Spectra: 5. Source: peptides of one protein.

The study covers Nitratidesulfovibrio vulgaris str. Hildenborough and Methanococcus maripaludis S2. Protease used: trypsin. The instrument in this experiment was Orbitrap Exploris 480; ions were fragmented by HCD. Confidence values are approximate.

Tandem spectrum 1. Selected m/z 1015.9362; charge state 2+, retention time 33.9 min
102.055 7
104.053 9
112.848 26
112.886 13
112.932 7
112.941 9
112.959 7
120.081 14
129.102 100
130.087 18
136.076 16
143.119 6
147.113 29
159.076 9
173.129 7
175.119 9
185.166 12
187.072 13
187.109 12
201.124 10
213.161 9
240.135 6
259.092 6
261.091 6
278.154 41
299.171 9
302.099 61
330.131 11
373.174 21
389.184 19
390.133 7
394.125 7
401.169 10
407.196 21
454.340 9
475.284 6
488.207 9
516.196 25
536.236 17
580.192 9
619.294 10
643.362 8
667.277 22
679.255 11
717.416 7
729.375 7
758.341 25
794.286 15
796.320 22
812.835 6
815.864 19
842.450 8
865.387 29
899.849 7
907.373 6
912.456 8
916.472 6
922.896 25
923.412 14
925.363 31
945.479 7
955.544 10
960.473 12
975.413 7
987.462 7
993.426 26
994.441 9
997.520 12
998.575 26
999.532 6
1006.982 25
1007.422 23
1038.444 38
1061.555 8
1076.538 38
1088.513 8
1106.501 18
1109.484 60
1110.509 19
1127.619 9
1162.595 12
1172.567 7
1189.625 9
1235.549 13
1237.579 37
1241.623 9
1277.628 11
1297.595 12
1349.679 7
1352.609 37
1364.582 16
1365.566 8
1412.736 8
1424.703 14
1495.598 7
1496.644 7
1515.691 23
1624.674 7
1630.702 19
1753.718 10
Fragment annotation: 102.055 Imm-E; 104.053 Imm-M; 129.102 y1-H2O; 130.087 y1-NH3; 136.076 Imm-Y; 147.113 y1; 159.076 a2; 187.072 b2; 259.092 EE internal; 261.091 EM internal; 278.154 y2; 302.099 b3; 330.131 DVD internal; 373.174 a4; 389.184 y3-H2O; 390.133 EEM internal; 394.125 DYD internal; 401.169 b4; 407.196 y3; 488.207 b9-H2O++; 516.196 b5; 536.236 y4; 619.294 y10++; 667.277 y5; 679.255 b6; 758.341 y12++; 794.286 b7; 796.320 y6; 812.835 b14++; 815.864 y13++; 865.387 y14++; 922.896 y15++; 925.363 y7; 975.413 b9-H2O; 993.426 b9; 1007.422 precursor-NH3++; 1038.444 y8; 1106.501 b10; 1109.484 y9; 1235.549 b11; 1237.579 y10; 1352.609 y11; 1364.582 b12; 1515.691 y12; 1624.674 b14; 1630.702 y13; 1753.718 b15
Top candidate: GEDVDYDKALEEMEEMK
ID confidence: almost certain, 99%
Apparently also in the isolation window: LVKISYEGYVDENLFDTTNEELAKEK/3 at m/z 1016.51, with 213.161 b2; 454.340 b4; 475.284 y4; 717.416 y6; 1061.555 y9; 1162.595 y10; 1277.628 y11

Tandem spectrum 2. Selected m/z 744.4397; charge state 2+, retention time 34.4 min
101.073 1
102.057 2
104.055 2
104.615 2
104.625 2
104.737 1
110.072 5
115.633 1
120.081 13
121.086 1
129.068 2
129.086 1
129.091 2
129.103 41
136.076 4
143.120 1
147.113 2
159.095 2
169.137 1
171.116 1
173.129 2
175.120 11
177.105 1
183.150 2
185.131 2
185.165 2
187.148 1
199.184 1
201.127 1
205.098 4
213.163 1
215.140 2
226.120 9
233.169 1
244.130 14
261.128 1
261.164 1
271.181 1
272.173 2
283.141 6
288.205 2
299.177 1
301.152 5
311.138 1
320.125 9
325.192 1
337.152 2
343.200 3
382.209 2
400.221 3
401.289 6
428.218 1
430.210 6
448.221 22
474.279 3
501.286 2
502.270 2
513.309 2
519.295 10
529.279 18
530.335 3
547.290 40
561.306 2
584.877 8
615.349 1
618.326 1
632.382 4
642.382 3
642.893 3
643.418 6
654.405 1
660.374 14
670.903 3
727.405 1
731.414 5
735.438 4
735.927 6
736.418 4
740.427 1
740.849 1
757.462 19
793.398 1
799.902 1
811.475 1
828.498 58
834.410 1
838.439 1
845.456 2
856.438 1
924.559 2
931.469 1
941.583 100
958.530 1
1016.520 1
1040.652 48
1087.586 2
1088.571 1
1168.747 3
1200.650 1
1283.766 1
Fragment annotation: 102.057 Imm-E; 120.081 Imm-F; 121.086 Imm-F iso1; 175.120 y1; 177.105 a2; 185.131 IA internal; 205.098 b2; 244.130 DK internal; 271.181 y2-NH3; 288.205 y2; 301.152 GDK internal; 320.125 b3; 343.200 DKV internal; 400.221 GDKV internal; 401.289 y3; 428.218 ANLE internal; 430.210 b4-H2O; 448.221 b4; 513.309 y4-NH3; 519.295 a5; 529.279 b5-H2O; 530.335 y4; 547.290 b5; 584.877 y10++; 632.382 a6; 643.418 y5; 660.374 b6; 670.903 y12++; 731.414 b7; 735.438 precursor-H2O++; 735.927 precursor-NH3++; 740.427 y6-NH3; 757.462 y6; 811.475 y7-NH3; 828.498 y7; 845.456 b8; 924.559 y8-NH3; 941.583 y8; 1040.652 y9; 1087.586 b10; 1168.747 y10; 1283.766 y11
Top candidate: FGDKVIANLELLR
ID confidence: almost certain, 99%

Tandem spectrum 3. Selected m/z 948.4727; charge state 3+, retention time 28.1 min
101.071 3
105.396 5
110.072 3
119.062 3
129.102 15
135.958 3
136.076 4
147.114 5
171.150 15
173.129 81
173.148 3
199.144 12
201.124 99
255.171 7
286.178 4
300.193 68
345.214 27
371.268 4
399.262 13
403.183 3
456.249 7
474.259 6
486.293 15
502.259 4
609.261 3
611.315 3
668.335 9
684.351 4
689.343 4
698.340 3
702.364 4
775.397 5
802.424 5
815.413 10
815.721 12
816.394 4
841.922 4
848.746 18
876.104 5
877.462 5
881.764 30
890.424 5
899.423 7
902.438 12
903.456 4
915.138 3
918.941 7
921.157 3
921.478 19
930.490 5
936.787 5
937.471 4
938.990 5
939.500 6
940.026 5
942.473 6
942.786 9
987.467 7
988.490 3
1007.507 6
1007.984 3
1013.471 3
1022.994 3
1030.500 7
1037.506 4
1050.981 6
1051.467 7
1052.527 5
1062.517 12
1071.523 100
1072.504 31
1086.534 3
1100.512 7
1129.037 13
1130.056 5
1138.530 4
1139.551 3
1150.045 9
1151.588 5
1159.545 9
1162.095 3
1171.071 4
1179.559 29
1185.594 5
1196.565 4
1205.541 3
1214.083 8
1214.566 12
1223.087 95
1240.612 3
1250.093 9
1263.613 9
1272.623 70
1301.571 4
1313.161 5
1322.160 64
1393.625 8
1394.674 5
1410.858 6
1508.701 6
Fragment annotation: 101.071 Imm-Q; 110.072 Imm-H; 129.102 y1-H2O; 147.114 y1; 171.150 VV-CO internal; 173.129 a2; 199.144 VV internal; 201.124 b2; 286.178 VVS internal; 300.193 b3; 345.214 y3; 371.268 a4; 399.262 b4; 403.183 VSTD internal; 456.249 y4-H2O; 474.259 y4; 486.293 b5; 611.315 y5; 668.335 y6; 684.351 b7-H2O; 702.364 b7; 815.413 y7; 848.746 y23+++; 881.764 y24+++; 902.438 y8; 918.941 y16++; 942.473 precursor-H2O+++; 942.786 precursor-NH3+++; 987.467 y17++; 1007.507 b10; 1013.471 y9-NH3; 1022.994 y18++; 1030.500 y9; 1062.517 y19-H2O++; 1071.523 y19++; 1129.037 y20++; 1159.545 y10; 1179.559 y21++; 1185.594 b22++; 1214.083 y22-H2O++; 1214.566 y22-NH3++; 1223.087 y22++; 1250.093 b23++; 1263.613 y23-H2O++; 1272.623 y23++; 1322.160 y24++; 1393.625 y12
Top candidate: TVVVSTDPAHSLKDSFEQSFGHEPTK
ID confidence: almost certain, 99%

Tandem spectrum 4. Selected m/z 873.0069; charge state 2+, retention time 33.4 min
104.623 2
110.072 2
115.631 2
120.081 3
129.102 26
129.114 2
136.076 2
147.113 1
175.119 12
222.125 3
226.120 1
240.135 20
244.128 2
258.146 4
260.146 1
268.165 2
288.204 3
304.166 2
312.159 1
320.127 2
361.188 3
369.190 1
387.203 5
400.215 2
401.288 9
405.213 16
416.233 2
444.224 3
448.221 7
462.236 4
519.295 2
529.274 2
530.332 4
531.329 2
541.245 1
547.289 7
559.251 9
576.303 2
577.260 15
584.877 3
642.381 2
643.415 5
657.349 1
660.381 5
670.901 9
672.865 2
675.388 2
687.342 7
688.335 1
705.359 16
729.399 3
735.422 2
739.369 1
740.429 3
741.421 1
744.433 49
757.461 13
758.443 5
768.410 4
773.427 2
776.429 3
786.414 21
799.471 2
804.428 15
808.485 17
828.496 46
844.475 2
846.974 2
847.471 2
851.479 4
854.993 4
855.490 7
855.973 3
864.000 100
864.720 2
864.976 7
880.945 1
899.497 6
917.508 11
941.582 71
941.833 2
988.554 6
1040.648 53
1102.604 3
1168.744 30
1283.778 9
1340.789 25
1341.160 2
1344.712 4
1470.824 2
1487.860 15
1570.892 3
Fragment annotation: 120.081 Imm-F; 129.114 Imm-R; 175.119 y1; 240.135 b2-H2O; 244.128 DK internal; 258.146 b2; 288.204 y2; 320.127 FGD internal; 387.203 b3-H2O; 401.288 y3; 405.213 b3; 444.224 b4-H2O; 448.221 KFGD internal; 462.236 b4; 530.332 y4; 559.251 b5-H2O; 577.260 b5; 584.877 y10++; 642.381 y11++; 643.415 y5; 670.901 y12++; 672.865 b12++; 687.342 b6-H2O; 688.335 b6-NH3; 705.359 b6; 729.399 b13++; 735.422 y13-H2O++; 740.429 y6-NH3; 744.433 y13++; 757.461 y6; 776.429 a7; 786.414 b7-H2O; 799.471 y14-H2O++; 804.428 b7; 808.485 y14++; 828.496 y7; 864.000 precursor-H2O++; 899.497 b8-H2O; 917.508 b8; 941.582 y8; 988.554 b9; 1040.648 y9; 1102.604 b10; 1168.744 y10; 1283.778 y11; 1340.789 y12; 1344.712 b12; 1470.824 y13-NH3; 1487.860 y13; 1570.892 b14
Top candidate: EKFGDKVIANLELLR
ID confidence: almost certain, 99%

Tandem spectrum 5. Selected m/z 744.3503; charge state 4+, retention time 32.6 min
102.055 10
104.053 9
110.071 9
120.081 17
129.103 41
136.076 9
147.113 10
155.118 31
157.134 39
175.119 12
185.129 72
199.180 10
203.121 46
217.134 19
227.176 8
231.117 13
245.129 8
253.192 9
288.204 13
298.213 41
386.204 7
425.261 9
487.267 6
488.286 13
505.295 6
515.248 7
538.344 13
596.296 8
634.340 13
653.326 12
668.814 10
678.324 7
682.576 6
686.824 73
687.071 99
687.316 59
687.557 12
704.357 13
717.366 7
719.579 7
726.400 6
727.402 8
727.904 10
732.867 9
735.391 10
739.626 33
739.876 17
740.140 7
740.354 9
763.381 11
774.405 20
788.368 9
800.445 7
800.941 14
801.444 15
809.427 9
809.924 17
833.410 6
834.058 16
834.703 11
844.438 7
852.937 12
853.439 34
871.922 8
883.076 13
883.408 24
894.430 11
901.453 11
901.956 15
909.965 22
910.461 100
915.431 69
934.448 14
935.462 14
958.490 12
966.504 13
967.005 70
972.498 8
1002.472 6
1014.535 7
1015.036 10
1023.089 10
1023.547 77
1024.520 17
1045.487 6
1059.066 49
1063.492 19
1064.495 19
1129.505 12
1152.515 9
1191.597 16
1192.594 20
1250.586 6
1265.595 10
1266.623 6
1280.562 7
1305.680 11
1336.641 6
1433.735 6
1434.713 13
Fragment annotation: 102.055 Imm-E; 104.053 Imm-M; 120.081 Imm-F; 136.076 Imm-Y; 175.119 y1; 203.121 a2; 231.117 b2; 505.295 y4; 634.340 y5; 668.814 y11++; 686.824 y24++++; 687.071 y24++++ iso1; 687.316 y24++++ iso2; 717.366 b7; 732.867 y12++; 763.381 y6; 774.405 b8; 834.058 y22+++; 871.922 y14++; 883.076 y23+++; 883.408 y23+++ iso1; 894.430 y7; 915.431 y24+++; 1129.505 y19++; 1152.515 y9; 1250.586 y22++; 1265.595 y10; 1336.641 y11
Top candidate: VMPFGGKGEDVDYDKALEEMEEMKAR
ID confidence: almost certain, 99%

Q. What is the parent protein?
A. Putative arsenical pump-driving ATPase (arsA, Q6M0V5, Methanococcus maripaludis).

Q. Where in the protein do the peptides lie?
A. TVVVSTDPAHSLKDSFEQSFGHEPTK (55-80), VMPFGGKGEDVDYDKALEEMEEMKAR (197-222), GEDVDYDKALEEMEEMK (204-220), EKFGDKVIANLELLR (300-314), FGDKVIANLELLR (302-314).

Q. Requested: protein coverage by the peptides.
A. 67 out of 345 residues (19%).